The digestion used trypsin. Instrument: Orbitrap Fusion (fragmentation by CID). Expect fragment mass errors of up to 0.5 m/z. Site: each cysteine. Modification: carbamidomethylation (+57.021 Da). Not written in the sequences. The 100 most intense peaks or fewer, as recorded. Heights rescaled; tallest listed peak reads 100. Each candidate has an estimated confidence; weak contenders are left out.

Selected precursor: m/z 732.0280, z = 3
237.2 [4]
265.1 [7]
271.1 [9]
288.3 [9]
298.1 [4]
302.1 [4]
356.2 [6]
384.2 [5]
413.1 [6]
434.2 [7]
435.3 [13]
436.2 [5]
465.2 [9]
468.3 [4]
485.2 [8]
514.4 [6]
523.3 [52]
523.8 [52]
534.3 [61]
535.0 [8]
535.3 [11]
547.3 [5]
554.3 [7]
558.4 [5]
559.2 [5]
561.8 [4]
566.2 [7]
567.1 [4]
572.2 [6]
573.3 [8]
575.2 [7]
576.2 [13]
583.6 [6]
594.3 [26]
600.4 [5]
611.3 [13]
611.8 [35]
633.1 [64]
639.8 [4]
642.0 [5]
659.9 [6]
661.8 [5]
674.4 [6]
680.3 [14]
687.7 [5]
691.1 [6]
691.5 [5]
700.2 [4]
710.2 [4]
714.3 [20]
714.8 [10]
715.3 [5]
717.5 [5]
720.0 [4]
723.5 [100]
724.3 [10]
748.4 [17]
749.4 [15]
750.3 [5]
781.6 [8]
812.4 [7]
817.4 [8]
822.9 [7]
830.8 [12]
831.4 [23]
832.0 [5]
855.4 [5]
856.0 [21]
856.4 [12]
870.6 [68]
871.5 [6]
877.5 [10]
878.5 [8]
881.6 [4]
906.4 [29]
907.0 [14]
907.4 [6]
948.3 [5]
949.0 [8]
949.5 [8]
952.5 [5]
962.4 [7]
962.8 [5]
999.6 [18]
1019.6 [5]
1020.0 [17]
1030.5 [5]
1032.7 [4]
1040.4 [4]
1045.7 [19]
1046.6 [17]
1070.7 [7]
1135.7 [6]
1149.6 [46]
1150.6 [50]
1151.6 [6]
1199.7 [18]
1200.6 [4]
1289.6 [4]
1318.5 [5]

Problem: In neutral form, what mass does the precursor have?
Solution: Multiplying (m/z − 1.00728) by 3 gives a neutral mass of 2193.062 Da.

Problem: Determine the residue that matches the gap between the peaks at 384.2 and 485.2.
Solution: The distance between the peaks is 101.0, which fits the residue mass of threonine (T), 101.0.

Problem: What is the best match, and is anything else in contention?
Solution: GVNLTSPHEDVPAEDVVM[Oxidation]LR [high, 99%]

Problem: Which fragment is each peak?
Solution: 288.3 = y2; 435.3 = y3; 534.3 = y4; 748.4 = y6; 877.5 = y7; 1045.7 = y9; 523.3 = y9++; 855.4 = y15++; 906.4 = y16++; 1019.6 = y18++; 680.3 = y18+++; 384.2 = b4; 485.2 = b5; 572.2 = b6; 1149.6 = b11; 781.6 = b15++; 830.8 = b16++; 554.3 = b6-H2O; 436.2 = y3 iso1

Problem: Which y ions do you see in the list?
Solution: y2, y3, y4, y6, y7, y9, y15, y16 and y18.